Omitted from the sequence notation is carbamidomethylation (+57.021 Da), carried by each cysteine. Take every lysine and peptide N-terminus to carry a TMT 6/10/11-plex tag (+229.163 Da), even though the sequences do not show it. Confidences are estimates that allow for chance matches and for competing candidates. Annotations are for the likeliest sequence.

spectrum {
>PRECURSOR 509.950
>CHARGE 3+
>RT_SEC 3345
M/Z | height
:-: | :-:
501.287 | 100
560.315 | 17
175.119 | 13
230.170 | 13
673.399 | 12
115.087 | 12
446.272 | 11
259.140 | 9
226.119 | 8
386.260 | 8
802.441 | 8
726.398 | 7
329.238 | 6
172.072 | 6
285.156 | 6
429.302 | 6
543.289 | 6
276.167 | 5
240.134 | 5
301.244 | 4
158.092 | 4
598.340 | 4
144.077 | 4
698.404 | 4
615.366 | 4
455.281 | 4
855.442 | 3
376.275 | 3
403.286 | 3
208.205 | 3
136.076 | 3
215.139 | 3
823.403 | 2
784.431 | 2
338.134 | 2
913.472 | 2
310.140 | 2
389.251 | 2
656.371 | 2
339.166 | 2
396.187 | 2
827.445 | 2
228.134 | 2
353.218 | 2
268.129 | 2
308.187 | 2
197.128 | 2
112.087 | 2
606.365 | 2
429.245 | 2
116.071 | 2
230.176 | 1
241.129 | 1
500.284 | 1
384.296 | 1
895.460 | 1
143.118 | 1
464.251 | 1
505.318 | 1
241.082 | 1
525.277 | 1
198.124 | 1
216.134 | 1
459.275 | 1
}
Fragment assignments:
  175.12 y1 +R
  276.17 y2 +T
  389.25 y3 +I
  446.27 y4 +G
  560.32 y5 +N
  673.40 y6 +L
  802.44 y7 +E
  329.24 b1 +V
  386.26 b2 +G
  501.29 b3 +D
  598.34 b4 +P
  726.40 b5 +Q
  855.44 b6 +E
  158.09 y1-NH3
  259.14 y2-NH3
  429.25 y4-NH3
  543.29 y5-NH3
  656.37 y6-NH3
  784.43 y7-H2O
  913.47 y8-NH3
  301.24 a1
  698.40 a5
  827.45 a6
  144.08 int NG-CO
  172.07 int NG
  197.13 int IT-H2O
  198.12 int PQ-CO
  215.14 int IT
  226.12 int PQ
  228.13 int LN
  285.16 int LNG
  112.09 immonium R-NH3
  230.17 tag ion
Proposed peptide: VGDPQELNGITR
How sure: almost certain
Elemental formula: C62[13C]4H111N18[15N]O22; Backbone bonds with an ion: 11 of 11; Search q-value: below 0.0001; From protein: Fatty acid synthase (FASN, P49327); Measured neutral mass: 1526.828 Da; Residues the ladder does not order: none

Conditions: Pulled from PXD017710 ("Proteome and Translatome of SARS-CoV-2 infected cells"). Species: Homo sapiens. The sample: run type: fraction series; material: cells; fraction: 2. enzyme=trypsin. The mass spectrometer used was Q Exactive HF, with HCD as the fragmentation method.